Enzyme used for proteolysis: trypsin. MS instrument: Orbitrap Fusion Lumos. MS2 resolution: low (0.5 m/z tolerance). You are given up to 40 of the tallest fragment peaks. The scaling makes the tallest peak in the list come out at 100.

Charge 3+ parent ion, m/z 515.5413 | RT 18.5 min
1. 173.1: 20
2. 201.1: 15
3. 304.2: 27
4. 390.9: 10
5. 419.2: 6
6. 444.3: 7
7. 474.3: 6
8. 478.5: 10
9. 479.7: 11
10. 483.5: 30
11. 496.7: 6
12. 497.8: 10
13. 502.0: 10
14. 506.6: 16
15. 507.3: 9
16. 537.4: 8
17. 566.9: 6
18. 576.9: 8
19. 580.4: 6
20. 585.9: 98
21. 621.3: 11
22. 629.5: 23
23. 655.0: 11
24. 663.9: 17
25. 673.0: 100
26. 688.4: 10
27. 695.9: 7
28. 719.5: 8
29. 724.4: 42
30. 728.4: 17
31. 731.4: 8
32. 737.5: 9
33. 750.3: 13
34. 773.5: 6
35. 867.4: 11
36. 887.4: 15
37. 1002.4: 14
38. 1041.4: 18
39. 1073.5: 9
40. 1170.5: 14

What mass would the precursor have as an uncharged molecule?
1543.602 Da, found by subtracting 1.00728 from the m/z and multiplying the difference by 3.

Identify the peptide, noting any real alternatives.
AESSPADHESDDER
Confidence: near certain, 99%
Alternative assignments: none in contention

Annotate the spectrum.
304.2 y2, 419.2 y3, 621.3 y5, 750.3 y6, 887.4 y7, 444.3 y7++, 1002.4 y8, 502.0 y8++, 1073.5 y9, 537.4 y9++, 1170.5 y10, 585.9 y10++, 390.9 y10+++, 629.5 y11++, 673.0 y12++, 737.5 y13++, 201.1 b2, 506.6 b10++, 576.9 y10-H2O++, 663.9 y12-H2O++, 728.4 y13-H2O++, 173.1 a2

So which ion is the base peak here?
Ion: y12++. m/z: 673.0. Corresponds to the last 12 residues (SSPADHESDDER), charge 2+.

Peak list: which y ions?
y2, y3, y5, y6, y7, y8, y9, y10, y11, y12 and y13.

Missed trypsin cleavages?
The peptide contains none.

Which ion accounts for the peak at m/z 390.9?
That peak, m/z 390.9, is y10+++: the last 10 residues (PADHESDDER), charge 3+.